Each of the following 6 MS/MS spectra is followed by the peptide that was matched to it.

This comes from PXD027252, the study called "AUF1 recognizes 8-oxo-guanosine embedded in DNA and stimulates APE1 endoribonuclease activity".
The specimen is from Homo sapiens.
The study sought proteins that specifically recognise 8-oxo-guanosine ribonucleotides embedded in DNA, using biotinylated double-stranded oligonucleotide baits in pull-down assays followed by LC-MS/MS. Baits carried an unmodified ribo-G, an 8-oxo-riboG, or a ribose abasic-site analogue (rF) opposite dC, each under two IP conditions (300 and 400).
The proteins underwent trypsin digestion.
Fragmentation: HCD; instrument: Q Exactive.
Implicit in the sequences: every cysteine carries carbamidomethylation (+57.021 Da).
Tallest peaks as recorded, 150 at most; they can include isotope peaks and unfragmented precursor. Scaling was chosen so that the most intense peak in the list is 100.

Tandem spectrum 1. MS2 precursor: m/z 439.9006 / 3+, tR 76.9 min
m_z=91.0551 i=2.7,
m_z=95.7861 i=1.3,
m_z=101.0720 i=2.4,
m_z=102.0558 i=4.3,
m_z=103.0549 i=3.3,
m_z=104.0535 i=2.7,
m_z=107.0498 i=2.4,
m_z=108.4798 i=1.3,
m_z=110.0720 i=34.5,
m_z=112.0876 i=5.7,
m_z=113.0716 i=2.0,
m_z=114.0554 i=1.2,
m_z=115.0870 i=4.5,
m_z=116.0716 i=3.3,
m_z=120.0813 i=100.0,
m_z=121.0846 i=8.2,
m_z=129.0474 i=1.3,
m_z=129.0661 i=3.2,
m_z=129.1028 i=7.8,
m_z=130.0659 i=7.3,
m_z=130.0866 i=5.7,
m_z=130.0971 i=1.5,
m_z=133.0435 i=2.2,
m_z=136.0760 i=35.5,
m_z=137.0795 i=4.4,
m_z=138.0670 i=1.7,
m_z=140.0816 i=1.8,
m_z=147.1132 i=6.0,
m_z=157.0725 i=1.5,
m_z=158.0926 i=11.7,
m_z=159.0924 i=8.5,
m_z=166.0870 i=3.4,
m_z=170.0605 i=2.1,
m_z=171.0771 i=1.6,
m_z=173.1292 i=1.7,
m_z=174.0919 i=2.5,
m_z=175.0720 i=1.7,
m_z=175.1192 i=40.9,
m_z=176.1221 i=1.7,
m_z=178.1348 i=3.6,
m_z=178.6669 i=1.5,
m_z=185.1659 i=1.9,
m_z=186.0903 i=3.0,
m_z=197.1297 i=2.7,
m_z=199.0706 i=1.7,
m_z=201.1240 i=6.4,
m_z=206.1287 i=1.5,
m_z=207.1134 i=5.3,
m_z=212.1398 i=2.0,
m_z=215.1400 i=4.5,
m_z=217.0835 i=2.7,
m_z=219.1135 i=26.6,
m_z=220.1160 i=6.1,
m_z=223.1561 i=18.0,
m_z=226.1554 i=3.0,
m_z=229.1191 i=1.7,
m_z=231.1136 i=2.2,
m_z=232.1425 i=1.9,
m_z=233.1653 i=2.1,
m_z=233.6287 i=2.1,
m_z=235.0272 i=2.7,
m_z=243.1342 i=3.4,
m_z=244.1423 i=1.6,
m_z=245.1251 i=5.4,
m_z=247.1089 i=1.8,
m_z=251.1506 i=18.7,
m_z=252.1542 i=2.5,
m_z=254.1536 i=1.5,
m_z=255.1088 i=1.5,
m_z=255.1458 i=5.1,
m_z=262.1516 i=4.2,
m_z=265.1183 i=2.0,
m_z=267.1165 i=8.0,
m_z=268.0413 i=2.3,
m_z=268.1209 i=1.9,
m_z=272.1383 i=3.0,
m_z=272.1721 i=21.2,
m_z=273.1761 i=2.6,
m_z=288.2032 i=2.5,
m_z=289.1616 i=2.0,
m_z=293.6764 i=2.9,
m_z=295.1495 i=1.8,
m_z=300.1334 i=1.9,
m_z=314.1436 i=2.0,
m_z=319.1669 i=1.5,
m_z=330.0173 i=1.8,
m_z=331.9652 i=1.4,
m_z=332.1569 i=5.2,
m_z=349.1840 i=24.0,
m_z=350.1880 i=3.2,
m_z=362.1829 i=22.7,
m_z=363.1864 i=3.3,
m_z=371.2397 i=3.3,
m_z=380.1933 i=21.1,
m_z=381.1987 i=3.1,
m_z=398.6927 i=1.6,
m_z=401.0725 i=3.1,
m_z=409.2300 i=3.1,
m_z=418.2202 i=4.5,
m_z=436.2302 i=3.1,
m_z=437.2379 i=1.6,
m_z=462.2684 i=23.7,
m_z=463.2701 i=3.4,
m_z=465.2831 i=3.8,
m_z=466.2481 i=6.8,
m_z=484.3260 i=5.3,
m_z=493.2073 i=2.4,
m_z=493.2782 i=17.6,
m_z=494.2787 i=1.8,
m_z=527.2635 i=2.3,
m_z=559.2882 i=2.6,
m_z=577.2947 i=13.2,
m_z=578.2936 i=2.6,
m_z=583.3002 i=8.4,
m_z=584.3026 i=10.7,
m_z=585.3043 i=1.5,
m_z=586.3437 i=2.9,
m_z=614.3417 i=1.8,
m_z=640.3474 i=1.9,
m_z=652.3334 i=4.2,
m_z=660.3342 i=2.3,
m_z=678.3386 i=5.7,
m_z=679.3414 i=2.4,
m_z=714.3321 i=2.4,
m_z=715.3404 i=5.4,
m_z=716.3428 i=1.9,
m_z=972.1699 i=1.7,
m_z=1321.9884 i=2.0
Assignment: HIEIFTDLSSR - 99%
Modified residues: none
Matched peaks: 175.1192 is y1; 262.1516 is y2; 349.1840 is y3; 462.2684 is y4; 577.2947 is y5; 678.3386 is y6; 251.1506 is b2; 380.1933 is b3; 493.2782 is b4; 640.3474 is b5; 158.0926 is y1-17; 244.1423 is y2-18; 245.1251 is y2-17; 332.1569 is y3-17; 559.2882 is y5-18; 660.3342 is y6-18; 362.1829 is b3-18; 223.1561 is a2; 465.2831 is a4; 173.1292 is internal LS-28; 175.0720 is internal SS; 199.0706 is internal TD-18; 201.1240 is internal LS; 215.1400 is internal IE-28; 217.0835 is internal TD; 229.1191 is internal DL; 243.1342 is internal IE; 102.0558 is imm. E; 110.0720 is imm. H; 112.0876 is imm. R-17; 120.0813 is imm. F; 121.0846 is imm. F 13C; 176.1221 is y1 13C; 252.1542 is b2 13C; 350.1880 is y3 13C; 363.1864 is b3-18 13C; 381.1987 is b3 13C; 463.2701 is y4 13C; 494.2787 is b4 13C; 578.2936 is y5 13C; 679.3414 is y6 13C

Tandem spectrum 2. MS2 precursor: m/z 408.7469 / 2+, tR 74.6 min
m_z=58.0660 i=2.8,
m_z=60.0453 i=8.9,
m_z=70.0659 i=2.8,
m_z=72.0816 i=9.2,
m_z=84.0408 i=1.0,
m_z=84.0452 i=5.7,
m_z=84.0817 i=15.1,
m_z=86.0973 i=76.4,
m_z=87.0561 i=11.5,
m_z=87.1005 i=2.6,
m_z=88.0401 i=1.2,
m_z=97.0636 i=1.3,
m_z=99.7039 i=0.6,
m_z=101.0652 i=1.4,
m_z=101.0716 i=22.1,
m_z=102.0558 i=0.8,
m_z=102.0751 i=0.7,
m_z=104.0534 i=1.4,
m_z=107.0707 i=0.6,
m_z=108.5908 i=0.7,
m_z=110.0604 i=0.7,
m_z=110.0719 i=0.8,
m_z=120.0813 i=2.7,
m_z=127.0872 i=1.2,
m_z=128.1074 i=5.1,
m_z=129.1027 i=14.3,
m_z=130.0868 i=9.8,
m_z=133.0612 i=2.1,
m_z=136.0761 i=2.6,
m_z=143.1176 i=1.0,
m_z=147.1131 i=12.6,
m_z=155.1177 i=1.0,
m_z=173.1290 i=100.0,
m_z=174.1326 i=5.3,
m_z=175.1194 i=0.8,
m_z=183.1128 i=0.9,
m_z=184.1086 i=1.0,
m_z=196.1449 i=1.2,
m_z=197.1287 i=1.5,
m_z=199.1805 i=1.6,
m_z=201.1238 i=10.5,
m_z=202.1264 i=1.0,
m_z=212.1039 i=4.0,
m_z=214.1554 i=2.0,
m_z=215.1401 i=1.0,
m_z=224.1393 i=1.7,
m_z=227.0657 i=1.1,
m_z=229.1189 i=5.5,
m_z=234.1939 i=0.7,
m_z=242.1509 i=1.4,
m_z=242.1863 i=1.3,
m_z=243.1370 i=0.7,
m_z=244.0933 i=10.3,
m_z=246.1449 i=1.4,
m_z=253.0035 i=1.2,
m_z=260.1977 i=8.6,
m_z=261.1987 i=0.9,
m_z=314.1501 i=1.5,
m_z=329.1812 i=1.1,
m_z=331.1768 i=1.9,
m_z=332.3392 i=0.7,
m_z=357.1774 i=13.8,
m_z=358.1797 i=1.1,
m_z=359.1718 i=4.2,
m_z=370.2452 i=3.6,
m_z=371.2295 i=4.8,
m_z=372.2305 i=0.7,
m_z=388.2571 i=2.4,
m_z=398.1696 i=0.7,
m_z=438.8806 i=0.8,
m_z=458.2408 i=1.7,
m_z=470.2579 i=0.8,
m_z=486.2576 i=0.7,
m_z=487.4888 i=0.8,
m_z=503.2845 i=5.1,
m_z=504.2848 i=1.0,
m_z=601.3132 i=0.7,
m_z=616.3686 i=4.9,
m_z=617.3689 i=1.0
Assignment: SLLDQLK - 98%
Modified residues: none
Matched peaks: 147.1131 is y1; 260.1977 is y2; 388.2571 is y3; 503.2845 is y4; 616.3686 is y5; 201.1238 is b2; 129.1027 is y1-18; 130.0868 is y1-17; 242.1863 is y2-18; 370.2452 is y3-18; 371.2295 is y3-17; 486.2576 is y4-17; 243.1370 is y4-18^2; 183.1128 is b2-18; 60.0453 is a1; 173.1290 is a2; 214.1554 is internal QL-28; 229.1189 is internal LD; 242.1509 is internal QL; 244.0933 is internal DQ; 357.1774 is internal LDQ; 84.0452 is imm. Q-17; 84.0817 is imm. K-17; 86.0973 is imm. L/I; 88.0401 is imm. D; 101.0716 is imm. Q; 87.1005 is imm. L/I 13C; 102.0751 is imm. Q 13C; 174.1326 is a2 13C; 202.1264 is b2 13C; 261.1987 is y2 13C; 358.1797 is internal LDQ 13C; 372.2305 is y3-17 13C; 504.2848 is y4 13C; 617.3689 is y5 13C

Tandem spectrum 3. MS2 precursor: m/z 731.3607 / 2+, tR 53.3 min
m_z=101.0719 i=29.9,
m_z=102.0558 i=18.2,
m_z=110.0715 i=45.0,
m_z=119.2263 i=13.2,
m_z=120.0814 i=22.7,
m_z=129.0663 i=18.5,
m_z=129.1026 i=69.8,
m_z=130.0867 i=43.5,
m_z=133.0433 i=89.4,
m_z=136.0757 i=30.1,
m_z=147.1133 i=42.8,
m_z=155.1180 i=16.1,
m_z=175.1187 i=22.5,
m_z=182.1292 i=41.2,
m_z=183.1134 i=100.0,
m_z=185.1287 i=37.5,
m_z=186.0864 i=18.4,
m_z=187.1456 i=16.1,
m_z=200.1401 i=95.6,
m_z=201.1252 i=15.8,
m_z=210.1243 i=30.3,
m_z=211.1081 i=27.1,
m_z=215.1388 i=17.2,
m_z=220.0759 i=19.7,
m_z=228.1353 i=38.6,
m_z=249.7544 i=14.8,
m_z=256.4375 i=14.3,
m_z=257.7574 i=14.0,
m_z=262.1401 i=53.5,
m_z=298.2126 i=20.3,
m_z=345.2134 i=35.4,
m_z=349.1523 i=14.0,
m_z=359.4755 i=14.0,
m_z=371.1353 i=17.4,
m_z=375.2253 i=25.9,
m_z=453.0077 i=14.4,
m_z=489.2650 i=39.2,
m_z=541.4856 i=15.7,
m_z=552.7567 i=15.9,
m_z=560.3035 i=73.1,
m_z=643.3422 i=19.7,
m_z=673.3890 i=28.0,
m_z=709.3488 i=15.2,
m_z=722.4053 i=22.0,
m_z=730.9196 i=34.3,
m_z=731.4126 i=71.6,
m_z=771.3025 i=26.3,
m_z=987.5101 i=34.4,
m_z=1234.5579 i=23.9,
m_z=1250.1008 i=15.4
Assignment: QVCSGEQLANLDK - 99%
Modified residues: only the fixed ones
Matched peaks: 147.1133 is y1; 262.1401 is y2; 375.2253 is y3; 489.2650 is y4; 560.3035 is y5; 673.3890 is y6; 987.5101 is y9; 1234.5579 is y11; 228.1353 is b2; 129.1026 is y1-18; 130.0867 is y1-17; 210.1243 is b2-18; 211.1081 is b2-17; 371.1353 is b3-17; 771.3025 is b7-18; 101.0719 is a1; 200.1401 is a2; 185.1287 is internal LA; 186.0864 is internal AN; 102.0558 is imm. E; 133.0433 is imm. C(cam)

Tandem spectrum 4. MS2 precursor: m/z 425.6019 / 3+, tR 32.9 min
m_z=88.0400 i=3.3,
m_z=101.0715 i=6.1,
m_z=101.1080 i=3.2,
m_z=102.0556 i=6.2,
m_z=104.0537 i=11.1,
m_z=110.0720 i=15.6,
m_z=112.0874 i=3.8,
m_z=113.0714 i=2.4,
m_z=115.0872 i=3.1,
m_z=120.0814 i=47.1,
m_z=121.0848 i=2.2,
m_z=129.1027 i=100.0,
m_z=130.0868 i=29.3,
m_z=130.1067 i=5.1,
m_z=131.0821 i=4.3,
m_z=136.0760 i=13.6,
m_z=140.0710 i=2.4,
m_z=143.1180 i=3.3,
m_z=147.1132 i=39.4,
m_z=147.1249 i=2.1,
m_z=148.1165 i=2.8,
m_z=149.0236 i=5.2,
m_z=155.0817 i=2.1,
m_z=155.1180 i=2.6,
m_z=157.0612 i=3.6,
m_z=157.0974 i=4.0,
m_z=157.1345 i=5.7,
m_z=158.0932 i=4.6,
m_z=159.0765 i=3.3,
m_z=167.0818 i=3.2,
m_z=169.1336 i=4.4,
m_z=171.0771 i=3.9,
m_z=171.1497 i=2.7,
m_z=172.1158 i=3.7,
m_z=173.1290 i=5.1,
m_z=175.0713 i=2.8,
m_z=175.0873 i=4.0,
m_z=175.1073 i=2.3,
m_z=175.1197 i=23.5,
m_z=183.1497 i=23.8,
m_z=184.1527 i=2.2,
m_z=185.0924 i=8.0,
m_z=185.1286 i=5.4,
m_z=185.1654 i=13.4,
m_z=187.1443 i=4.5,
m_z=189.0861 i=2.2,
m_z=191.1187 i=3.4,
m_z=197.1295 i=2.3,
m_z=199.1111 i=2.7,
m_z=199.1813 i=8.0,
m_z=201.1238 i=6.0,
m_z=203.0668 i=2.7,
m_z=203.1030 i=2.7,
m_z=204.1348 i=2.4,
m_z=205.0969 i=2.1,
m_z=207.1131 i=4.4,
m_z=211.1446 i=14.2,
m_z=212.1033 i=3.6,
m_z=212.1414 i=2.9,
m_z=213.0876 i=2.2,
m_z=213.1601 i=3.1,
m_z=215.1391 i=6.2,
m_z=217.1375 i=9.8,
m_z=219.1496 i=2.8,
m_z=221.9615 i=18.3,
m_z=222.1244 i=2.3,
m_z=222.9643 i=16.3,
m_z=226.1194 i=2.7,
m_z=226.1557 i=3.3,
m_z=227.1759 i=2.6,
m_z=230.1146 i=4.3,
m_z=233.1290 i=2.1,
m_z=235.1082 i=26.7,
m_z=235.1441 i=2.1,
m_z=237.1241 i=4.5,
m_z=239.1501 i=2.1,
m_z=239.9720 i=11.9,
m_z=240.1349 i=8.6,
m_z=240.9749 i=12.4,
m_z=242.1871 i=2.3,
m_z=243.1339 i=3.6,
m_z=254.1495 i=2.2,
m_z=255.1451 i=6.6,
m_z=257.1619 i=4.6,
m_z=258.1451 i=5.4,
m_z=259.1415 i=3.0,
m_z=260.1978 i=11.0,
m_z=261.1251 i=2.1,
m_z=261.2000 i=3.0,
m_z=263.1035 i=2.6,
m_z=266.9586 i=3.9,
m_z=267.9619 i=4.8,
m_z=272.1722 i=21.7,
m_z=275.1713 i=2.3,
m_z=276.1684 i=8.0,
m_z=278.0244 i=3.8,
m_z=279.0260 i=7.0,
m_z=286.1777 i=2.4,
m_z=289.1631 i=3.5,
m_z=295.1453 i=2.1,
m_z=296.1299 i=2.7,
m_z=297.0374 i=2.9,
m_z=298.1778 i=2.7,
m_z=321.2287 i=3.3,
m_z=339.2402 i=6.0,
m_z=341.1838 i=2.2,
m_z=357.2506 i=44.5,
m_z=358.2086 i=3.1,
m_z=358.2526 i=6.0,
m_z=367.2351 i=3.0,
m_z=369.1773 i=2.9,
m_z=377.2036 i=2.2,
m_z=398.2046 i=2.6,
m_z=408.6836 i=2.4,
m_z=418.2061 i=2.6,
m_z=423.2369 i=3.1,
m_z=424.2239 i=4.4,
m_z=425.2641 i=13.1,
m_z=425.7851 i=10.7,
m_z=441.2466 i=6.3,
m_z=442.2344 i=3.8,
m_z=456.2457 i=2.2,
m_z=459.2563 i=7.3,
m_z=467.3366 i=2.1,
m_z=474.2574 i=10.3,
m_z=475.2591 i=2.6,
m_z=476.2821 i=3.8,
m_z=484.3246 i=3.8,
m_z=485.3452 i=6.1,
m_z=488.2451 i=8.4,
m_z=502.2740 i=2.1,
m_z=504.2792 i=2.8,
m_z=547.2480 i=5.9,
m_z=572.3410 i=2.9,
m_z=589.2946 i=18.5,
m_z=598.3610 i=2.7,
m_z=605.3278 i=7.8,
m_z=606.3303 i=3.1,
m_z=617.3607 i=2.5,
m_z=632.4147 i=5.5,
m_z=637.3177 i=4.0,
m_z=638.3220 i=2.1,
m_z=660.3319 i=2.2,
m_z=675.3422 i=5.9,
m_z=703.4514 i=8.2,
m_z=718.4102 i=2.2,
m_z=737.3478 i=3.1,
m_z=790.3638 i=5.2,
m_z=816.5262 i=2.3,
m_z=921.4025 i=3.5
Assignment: KQTTLAFKPIK - 99%
Modified residues: none
Matched peaks: 147.1132 is y1; 260.1978 is y2; 357.2506 is y3; 485.3452 is y4; 632.4147 is y5; 703.4514 is y6; 257.1619 is b2; 358.2086 is b3; 459.2563 is b4; 572.3410 is b5; 129.1027 is y1-18; 130.0868 is y1-17; 242.1871 is y2-18; 339.2402 is y3-18; 467.3366 is y4-18; 239.1501 is b2-18; 240.1349 is b2-17; 341.1838 is b3-17; 441.2466 is b4-18; 442.2344 is b4-17; 101.1080 is a1; 286.1777 is internal TLA; 101.0715 is imm. Q; 120.0814 is imm. F; 121.0848 is imm. F 13C; 130.1067 is y1-18 13C; 148.1165 is y1 13C; 261.2000 is y2 13C; 358.2526 is y3 13C

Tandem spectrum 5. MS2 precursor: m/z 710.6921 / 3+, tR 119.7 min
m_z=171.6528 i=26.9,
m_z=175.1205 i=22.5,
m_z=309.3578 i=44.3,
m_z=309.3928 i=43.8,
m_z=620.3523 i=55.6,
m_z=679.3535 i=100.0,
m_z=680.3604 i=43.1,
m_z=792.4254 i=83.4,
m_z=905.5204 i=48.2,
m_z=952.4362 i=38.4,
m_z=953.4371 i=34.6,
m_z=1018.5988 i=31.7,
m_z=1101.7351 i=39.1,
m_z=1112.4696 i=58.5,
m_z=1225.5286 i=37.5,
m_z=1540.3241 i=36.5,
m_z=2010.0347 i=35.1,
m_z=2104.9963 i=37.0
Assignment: RGPGPVDLLLCCGDFQAVR - 90%
Modified residues: only the fixed ones
Matched peaks: 175.1205 is y1; 620.3523 is y5; 952.4362 is y8; 1112.4696 is y9; 1225.5286 is y10; 679.3535 is b7; 792.4254 is b8; 905.5204 is b9; 1018.5988 is b10; 680.3604 is b7 13C; 953.4371 is y8 13C

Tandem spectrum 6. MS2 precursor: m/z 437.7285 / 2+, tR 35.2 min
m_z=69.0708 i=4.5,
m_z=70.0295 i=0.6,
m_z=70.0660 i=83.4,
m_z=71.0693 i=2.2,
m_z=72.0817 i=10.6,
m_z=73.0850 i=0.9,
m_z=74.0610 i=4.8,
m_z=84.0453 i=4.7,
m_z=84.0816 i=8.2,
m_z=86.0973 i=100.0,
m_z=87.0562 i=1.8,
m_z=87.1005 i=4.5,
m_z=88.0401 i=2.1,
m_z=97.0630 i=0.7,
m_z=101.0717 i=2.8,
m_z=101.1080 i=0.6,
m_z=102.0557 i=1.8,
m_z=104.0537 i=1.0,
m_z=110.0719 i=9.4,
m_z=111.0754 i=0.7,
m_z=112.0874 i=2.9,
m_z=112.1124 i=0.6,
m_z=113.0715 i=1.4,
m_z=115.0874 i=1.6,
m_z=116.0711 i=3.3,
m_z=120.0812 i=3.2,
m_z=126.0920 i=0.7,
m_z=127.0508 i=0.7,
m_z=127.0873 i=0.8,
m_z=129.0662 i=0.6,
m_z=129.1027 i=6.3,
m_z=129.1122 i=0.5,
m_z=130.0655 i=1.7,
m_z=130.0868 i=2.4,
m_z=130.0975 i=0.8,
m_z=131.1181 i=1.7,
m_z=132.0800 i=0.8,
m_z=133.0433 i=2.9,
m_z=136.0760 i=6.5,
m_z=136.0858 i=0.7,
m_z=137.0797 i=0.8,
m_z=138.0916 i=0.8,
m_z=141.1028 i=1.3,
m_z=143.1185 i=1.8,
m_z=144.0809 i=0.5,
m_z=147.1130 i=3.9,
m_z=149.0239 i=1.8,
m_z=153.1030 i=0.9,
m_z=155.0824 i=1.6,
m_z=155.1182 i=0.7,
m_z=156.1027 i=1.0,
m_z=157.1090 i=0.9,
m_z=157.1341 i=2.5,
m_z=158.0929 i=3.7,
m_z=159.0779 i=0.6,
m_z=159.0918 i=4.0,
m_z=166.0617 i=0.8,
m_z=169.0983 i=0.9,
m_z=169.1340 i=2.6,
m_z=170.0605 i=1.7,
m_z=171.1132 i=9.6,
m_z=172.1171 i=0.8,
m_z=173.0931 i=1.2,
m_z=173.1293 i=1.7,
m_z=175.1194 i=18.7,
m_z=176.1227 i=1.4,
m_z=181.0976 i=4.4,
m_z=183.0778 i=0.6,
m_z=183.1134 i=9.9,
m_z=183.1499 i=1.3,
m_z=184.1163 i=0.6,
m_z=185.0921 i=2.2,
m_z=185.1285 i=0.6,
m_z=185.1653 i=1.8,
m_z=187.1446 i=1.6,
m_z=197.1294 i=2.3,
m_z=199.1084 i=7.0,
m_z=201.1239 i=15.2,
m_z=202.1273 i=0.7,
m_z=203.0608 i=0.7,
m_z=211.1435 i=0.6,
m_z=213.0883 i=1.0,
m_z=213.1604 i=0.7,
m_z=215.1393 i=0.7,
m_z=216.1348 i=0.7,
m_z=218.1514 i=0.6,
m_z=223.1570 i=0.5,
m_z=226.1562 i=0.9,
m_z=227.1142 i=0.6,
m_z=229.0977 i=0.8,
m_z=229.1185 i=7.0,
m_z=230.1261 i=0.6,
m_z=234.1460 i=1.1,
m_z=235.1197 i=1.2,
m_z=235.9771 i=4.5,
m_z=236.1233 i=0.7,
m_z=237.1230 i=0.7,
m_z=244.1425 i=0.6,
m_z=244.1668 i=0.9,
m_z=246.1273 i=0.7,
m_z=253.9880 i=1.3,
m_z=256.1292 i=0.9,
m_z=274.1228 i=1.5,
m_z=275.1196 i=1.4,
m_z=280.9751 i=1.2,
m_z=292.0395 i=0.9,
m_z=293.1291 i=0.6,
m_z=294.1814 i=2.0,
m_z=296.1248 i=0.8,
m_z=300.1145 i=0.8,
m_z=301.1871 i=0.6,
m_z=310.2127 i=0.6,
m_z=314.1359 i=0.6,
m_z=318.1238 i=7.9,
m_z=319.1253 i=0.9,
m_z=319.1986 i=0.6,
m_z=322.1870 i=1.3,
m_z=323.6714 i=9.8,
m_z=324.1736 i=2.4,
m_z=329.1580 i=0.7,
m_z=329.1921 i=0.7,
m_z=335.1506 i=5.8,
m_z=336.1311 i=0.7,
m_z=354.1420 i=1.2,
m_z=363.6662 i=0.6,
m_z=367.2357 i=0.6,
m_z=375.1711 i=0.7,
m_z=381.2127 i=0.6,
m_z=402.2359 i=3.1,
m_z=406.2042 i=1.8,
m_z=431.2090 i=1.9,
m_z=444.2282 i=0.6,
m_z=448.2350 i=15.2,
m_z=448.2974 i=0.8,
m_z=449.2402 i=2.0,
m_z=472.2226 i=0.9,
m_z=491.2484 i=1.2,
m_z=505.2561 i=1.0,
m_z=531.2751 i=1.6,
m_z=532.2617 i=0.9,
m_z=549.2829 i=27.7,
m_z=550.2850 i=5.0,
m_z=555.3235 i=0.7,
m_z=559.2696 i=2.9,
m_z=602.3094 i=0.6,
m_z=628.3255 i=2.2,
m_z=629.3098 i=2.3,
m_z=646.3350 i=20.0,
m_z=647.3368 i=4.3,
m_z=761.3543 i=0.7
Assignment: IDPTLCR - 99%
Modified residues: only the fixed ones
Matched peaks: 175.1194 is y1; 335.1506 is y2; 448.2350 is y3; 549.2829 is y4; 646.3350 is y5; 323.6714 is y5^2; 229.1185 is b2; 157.1090 is y1-18; 158.0929 is y1-17; 318.1238 is y2-17; 431.2090 is y3-17; 531.2751 is y4-18; 532.2617 is y4-17; 628.3255 is y5-18; 629.3098 is y5-17; 201.1239 is a2; 171.1132 is internal PT-28; 181.0976 is internal PT-18; 185.0921 is internal DP-28; 187.1446 is internal TL-28; 197.1294 is internal TL-18; 199.1084 is internal PT; 213.0883 is internal DP; 215.1393 is internal TL; 246.1273 is internal LC-28; 274.1228 is internal LC; 296.1248 is internal DPT-18; 314.1359 is internal DPT; 375.1711 is internal TLC; 472.2226 is internal PTLC; 70.0660 is imm. P; 74.0610 is imm. T; 86.0973 is imm. L/I; 88.0401 is imm. D; 112.0874 is imm. R-17; 129.1122 is imm. R; 133.0433 is imm. C(cam); 71.0693 is imm. P 13C; 87.1005 is imm. L/I 13C; 172.1171 is internal PT-28 13C; 176.1227 is y1 13C; 202.1273 is a2 13C; 319.1253 is y2-17 13C; 324.1736 is y5^2 13C; 449.2402 is y3 13C; 550.2850 is y4 13C; 647.3368 is y5 13C